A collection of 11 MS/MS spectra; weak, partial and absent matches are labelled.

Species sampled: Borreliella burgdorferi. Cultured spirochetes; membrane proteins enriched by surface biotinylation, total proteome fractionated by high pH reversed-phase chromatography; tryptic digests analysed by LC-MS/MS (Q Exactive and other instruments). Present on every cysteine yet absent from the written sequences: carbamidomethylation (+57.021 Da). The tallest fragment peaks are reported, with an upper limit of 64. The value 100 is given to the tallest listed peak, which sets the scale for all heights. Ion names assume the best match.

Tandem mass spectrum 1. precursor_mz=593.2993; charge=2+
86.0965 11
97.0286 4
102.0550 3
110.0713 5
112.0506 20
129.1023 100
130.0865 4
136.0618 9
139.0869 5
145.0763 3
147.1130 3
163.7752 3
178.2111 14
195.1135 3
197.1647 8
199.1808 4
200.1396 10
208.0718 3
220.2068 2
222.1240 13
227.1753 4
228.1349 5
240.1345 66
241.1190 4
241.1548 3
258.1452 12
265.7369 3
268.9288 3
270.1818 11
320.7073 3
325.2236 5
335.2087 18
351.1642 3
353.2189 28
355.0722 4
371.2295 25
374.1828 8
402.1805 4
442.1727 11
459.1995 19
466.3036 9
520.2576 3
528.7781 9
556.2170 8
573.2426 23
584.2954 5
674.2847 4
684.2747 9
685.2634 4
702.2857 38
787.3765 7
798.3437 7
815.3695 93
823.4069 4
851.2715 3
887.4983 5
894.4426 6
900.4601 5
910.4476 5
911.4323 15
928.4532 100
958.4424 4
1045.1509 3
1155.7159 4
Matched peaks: none made
Leading candidate: no peptide assigned

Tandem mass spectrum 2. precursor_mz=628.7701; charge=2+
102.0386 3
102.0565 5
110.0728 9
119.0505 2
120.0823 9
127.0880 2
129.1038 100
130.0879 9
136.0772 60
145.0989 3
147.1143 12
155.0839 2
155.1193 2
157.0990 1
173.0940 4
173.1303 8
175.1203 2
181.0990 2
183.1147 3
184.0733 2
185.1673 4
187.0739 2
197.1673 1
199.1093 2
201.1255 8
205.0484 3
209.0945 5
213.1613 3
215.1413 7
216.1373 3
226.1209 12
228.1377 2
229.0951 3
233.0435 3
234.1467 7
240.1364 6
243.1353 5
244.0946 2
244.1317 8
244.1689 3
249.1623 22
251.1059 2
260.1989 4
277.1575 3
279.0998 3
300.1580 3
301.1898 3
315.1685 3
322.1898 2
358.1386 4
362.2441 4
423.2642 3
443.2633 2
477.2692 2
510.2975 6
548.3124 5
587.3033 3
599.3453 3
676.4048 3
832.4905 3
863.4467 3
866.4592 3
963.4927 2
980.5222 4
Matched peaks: 129.1038 = y1-H2O, 130.0879 = y1-NH3, 136.0772 = immonium Y, 147.1143 = y1, 216.1373 = a2, 226.1209 = b2-H2O, 234.1467 = y2, 244.1317 = b2, 599.3453 = b5
Leading candidate: KDKINT(ph)Y(ph)SK
Confidence: fairly high
Alternative assignments: KDKINT(ph)YS(ph)K [very low]
The fragments leave the site open.

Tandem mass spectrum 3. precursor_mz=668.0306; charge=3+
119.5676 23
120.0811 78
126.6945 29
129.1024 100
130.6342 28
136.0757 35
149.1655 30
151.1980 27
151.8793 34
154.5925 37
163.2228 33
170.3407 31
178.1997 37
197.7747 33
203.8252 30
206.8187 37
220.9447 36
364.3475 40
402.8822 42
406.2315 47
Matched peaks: none made
Leading candidate: no reliable match

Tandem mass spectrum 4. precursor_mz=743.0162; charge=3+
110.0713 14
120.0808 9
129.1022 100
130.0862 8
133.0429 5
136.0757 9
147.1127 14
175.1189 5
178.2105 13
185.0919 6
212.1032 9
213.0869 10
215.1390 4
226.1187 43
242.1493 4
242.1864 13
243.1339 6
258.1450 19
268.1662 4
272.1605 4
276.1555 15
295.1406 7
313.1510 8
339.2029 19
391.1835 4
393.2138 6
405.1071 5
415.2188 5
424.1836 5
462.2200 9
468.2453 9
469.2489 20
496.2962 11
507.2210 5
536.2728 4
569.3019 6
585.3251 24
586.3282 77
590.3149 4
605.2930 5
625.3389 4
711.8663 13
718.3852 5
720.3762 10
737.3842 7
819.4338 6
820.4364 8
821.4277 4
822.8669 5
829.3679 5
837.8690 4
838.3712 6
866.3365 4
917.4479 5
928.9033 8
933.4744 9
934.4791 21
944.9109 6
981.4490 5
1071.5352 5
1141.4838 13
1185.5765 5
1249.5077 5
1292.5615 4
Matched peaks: none made
Leading candidate: no reliable match

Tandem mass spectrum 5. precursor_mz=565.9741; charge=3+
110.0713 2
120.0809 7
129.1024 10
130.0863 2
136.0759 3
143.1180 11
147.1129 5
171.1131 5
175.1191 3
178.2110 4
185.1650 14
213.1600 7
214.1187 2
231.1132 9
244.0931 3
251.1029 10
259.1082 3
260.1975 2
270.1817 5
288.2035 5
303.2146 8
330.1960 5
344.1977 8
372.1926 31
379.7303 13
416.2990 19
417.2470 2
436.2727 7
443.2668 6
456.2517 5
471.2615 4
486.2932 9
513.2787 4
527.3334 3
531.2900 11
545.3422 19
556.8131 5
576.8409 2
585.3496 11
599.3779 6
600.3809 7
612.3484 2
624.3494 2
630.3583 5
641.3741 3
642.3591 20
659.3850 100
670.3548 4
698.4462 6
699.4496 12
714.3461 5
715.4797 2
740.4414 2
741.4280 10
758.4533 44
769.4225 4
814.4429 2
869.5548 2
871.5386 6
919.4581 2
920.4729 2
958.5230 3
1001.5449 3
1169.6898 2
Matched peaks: none made
Leading candidate: not identified

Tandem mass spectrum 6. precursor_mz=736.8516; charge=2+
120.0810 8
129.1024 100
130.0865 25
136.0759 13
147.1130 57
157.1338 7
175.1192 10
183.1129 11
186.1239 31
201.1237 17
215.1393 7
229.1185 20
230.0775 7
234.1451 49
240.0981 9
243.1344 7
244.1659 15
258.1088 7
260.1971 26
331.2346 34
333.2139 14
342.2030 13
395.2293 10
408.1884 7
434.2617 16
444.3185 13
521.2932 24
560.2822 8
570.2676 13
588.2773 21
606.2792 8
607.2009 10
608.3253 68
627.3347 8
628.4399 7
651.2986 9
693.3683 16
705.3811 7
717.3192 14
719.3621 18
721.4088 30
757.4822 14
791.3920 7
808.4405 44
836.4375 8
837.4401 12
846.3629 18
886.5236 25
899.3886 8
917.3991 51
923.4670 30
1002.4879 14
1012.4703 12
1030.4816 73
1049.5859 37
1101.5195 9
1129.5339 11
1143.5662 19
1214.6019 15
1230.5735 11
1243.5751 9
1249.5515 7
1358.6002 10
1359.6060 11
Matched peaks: none made
Leading candidate: unknown

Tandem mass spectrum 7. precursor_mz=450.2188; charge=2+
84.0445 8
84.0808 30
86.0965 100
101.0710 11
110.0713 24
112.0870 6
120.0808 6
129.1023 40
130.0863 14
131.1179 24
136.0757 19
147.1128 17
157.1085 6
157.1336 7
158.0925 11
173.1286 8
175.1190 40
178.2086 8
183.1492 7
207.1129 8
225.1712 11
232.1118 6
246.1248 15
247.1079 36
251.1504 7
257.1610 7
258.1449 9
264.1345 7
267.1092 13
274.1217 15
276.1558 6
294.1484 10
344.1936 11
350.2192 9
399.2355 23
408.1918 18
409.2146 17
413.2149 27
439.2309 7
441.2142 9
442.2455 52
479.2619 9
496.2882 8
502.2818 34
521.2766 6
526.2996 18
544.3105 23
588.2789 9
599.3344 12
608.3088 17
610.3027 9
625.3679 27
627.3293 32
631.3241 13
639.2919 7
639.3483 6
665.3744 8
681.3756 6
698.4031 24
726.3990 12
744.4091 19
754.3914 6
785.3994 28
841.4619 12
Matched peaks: 84.0808 = immonium K-NH3, 86.0965 = immonium L/I, 112.0870 = immonium R-NH3, 157.1085 = y1-H2O, 158.0925 = y1-NH3, 175.1190 = y1, 207.1129 = b5-H3PO4++, 276.1558 = y2, 344.1936 = b4, 413.2149 = b5-H3PO4, 441.2142 = precursor-H2O++, 526.2996 = b6-H3PO4, 627.3293 = b7-H3PO4, 639.2919 = y5-H2O, 744.4091 = y7-H3PO4, 785.3994 = y6
Leading candidate: GGKTS(ph)LTR
Confidence: low
Alternative assignments: GGKTSLT(ph)R [very low]; GGKT(ph)SLTR [very low]
The fragments leave the site open.

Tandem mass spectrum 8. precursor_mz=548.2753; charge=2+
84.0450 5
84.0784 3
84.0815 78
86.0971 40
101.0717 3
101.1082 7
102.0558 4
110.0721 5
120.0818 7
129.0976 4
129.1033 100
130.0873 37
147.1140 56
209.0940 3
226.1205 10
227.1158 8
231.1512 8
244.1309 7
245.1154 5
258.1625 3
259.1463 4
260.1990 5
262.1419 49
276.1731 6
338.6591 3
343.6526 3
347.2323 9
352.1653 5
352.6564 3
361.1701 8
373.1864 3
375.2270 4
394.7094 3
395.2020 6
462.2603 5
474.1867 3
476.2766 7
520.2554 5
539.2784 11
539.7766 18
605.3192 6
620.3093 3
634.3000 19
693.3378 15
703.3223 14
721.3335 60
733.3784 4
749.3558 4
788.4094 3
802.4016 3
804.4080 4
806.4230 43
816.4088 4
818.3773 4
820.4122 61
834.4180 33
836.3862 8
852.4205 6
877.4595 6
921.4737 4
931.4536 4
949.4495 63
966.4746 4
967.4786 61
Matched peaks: 84.0815 = immonium K-NH3, 86.0971 = immonium L/I, 101.1082 = a1, 129.1033 = y1-H2O, 130.0873 = y1-NH3, 147.1140 = y1, 226.1205 = b2-H2O, 244.1309 = b2, 347.2323 = y3, 395.2020 = b4-NH3, 539.2784 = precursor-H2O++, 539.7766 = precursor-NH3++, 749.3558 = b6, 834.4180 = y7-H2O, 852.4205 = y7, 921.4737 = a8, 931.4536 = b8-H2O, 949.4495 = b8, 967.4786 = y8
Leading candidate: KN(deam)PART(ph)ISK
Confidence: medium
Alternative assignments: KN(deam)PART(ph)SIK [very low]; KN(deam)PARTIS(ph)K [very low]

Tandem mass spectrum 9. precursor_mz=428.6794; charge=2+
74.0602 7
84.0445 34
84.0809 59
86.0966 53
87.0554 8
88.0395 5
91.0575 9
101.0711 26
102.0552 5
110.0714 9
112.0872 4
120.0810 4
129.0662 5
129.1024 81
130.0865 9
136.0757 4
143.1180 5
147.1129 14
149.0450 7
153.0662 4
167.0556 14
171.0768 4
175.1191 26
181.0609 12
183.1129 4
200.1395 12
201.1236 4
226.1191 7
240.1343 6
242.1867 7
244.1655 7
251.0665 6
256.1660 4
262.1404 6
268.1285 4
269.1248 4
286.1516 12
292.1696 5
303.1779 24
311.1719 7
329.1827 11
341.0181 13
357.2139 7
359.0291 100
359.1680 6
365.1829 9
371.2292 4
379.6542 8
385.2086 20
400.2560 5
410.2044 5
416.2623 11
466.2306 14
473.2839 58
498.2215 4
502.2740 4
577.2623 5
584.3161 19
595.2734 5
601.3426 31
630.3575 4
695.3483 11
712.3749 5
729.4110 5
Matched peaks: 84.0445 = immonium Q-NH3, 86.0966 = immonium L/I, 101.0711 = immonium Q, 112.0872 = immonium R-NH3, 171.0768 = b2-H3PO4, 175.1191 = y1, 286.1516 = y2-NH3, 303.1779 = y2, 473.2839 = y4
Leading candidate: ST(ph)N(deam)LGQR
Confidence: low
Alternative assignments: S(ph)TN(deam)LGQR [very low]
The fragments leave the site open.

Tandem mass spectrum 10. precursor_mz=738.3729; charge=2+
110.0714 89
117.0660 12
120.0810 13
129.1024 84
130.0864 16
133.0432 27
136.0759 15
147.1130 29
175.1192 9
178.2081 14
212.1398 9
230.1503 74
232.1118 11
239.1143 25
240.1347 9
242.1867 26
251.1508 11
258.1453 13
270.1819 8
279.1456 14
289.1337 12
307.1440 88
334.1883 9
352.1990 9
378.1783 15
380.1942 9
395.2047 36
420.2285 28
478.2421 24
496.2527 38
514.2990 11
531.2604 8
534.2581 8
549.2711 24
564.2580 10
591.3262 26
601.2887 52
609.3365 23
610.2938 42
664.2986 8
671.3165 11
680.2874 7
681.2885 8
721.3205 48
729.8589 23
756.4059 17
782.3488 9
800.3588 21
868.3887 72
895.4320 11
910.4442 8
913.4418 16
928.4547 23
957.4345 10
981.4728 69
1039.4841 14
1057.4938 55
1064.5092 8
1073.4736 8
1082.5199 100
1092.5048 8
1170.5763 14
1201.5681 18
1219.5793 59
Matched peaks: 110.0714 = immonium H, 129.1024 = y1-H2O, 130.0864 = y1-NH3, 136.0759 = immonium Y, 147.1130 = y1, 230.1503 = a2, 240.1347 = b2-H2O, 242.1867 = y2-H2O, 258.1453 = b2, 334.1883 = internal HTI-H2O, 352.1990 = internal HTI, 378.1783 = b3-NH3, 395.2047 = b3, 478.2421 = b4-H2O, 496.2527 = b4, 591.3262 = b5-H2O, 601.2887 = y9-NH3++, 609.3365 = b5, 729.8589 = precursor-NH3++, 1201.5681 = y9-NH3
Leading candidate: EKHTIHIY(ph)NIK
Confidence: high

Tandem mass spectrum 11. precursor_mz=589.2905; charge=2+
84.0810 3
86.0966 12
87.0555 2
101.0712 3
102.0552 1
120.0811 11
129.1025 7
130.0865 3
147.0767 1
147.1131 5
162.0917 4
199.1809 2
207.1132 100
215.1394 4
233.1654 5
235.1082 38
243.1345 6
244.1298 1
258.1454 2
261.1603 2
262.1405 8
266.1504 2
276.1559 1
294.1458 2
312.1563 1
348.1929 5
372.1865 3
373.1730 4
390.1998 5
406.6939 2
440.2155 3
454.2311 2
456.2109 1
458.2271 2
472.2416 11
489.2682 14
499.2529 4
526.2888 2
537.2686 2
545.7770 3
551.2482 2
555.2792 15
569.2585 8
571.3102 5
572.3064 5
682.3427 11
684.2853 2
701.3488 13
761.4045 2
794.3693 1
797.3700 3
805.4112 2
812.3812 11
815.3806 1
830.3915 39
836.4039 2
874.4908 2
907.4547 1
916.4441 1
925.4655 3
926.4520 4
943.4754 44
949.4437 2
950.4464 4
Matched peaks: 84.0810 = immonium K-NH3, 86.0966 = immonium L/I, 129.1025 = y1-H2O, 130.0865 = y1-NH3, 147.1131 = y1, 207.1132 = a2, 235.1082 = b2, 244.1298 = internal DK, 348.1929 = b3, 406.6939 = y6-H2O++, 456.2109 = y3, 472.2416 = y7++, 499.2529 = y8-NH3++, 684.2853 = y5-H2O, 812.3812 = y6-H2O, 830.3915 = y6, 925.4655 = y7-H2O, 926.4520 = y7-NH3, 943.4754 = y7
Leading candidate: YAIKMDKT(ph)K
Confidence: fairly high